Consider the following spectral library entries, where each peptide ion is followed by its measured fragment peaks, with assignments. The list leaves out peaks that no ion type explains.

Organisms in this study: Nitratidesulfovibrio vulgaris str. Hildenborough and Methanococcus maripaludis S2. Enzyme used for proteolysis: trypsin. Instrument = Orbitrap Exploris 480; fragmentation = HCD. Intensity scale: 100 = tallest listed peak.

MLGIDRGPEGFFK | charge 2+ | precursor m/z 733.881
(104.053,20)(imm. M)  (120.081,100)(imm. F)  (129.102,70)(y1-H2O)  (130.086,29)(y1-NH3)  (147.113,60)(y1)  (217.137,73)(a2)  (245.133,24)(b2)  (294.182,61)(y2)  (302.154,20)(b3)  (498.272,28)(y4)
(611.816,33)(y11++)  (668.357,31)(y12++)  (724.870,18)(prec-H2O++)  (725.365,23)(prec-NH3++)  (781.389,14)(y7)  (937.491,22)(y8)  (969.485,37)(b9)  (1026.507,39)(b10)  (1052.520,22)(y9)  (1145.581,49)(a11)
(1173.575,92)(b11)  (1222.625,66)(y11)  (1292.648,34)(a12)  (1320.641,47)(b12)
Probability correct: 99%

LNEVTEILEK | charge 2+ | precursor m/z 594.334
(102.056,4)(imm. E)  (129.103,11)(y1-H2O)  (147.114,11)(y1)  (183.113,20)(int VT-H2O)  (200.140,12)(a2)  (201.125,4)(int VT)  (211.109,20)(b2-NH3)  (216.100,5)(int NE-CO)  (228.135,47)(b2)  (231.098,6)(int TE)
(244.094,15)(int NE)  (258.147,7)(y2-H2O)  (276.157,11)(y2)  (340.152,13)(b3-NH3)  (343.163,6)(int NEV)  (344.184,11)(int TEI)  (357.178,31)(b3)  (389.241,25)(y3)  (443.254,4)(int VTEI)  (457.265,6)(int TEIL)
(459.212,7)(int EVTE)  (502.327,19)(y4)  (631.367,15)(y5)  (686.345,5)(b6)  (732.417,100)(y6)  (831.486,52)(y7)  (942.518,7)(y8-H2O)  (960.530,59)(y8)  (1057.544,6)(y9-NH3)  (1074.574,31)(y9)
Probability correct: 99%

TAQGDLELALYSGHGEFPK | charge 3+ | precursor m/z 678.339
(101.071,67)(imm. Q)  (110.072,14)(imm. H)  (120.081,37)(imm. F)  (129.102,57)(y1-H2O)  (136.076,37)(imm. Y)  (145.097,100)(a2)  (147.113,16)(y1)  (173.092,53)(b2)  (200.104,14)(int AQ)  (243.134,17)(int LE)
(244.166,67)(y2)  (286.141,14)(int GDL)  (415.181,17)(int GDLE)  (511.242,27)(y9++)  (567.784,22)(y10++)  (577.299,19)(y5)  (603.304,29)(y11++)  (659.844,36)(y12++)  (724.366,22)(y13++)  (771.381,32)(y7)
(858.412,72)(y8)  (866.935,32)(y16++)  (922.453,33)(y17-NH3++)  (1021.475,87)(y9)  (1134.561,54)(y10)  (1205.599,56)(y11)  (1318.687,24)(y12)
Probability correct: 99%